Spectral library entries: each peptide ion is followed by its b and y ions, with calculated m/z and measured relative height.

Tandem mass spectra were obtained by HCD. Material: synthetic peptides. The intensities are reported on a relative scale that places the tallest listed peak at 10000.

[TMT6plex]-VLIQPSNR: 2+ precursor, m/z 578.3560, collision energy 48
175.12  6201 y1
289.16  700 y2
329.24  8701 b1
376.19  200 y3
442.32  10000 b2
473.25  2400 y4
555.41  3799 b3
601.31  500 y5
683.47  1100 b4
714.39  400 y6
827.47  500 y7

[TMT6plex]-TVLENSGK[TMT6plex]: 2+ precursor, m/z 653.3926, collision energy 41
331.22  10000 b1
376.28  3899 y1
430.29  6401 b2
433.30  3401 y2
520.33  3101 y3
543.37  4399 b3
634.37  4199 y4
672.41  3601 b4
763.41  4199 y5
786.46  3501 b5
876.50  5200 y6
975.57  1600 y7

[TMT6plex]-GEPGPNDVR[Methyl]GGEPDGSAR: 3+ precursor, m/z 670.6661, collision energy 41
175.12  3000 y1
246.16  300 y2
287.19  1400 b1
301.65  300 y6 2+
333.19  200 y3
390.21  10000 y4
416.23  6201 b2
505.24  500 y5
508.25  200 y10 2+
513.29  1500 b3
557.78  9902 y11 2+
570.31  2600 b4
602.29  3201 y6
615.30  200 y12 2+
704.85  1200 b12 2+
720.84  100 y14 2+
731.33  200 y7
753.38  200 b13 2+
781.40  400 b6
788.35  500 y8
797.88  1400 y16 2+
810.89  1899 b14 2+
839.41  600 b15 2+
845.37  3101 y9
882.92  200 b16 2+
896.43  4199 b7
918.44  400 b17 2+
995.50  400 b8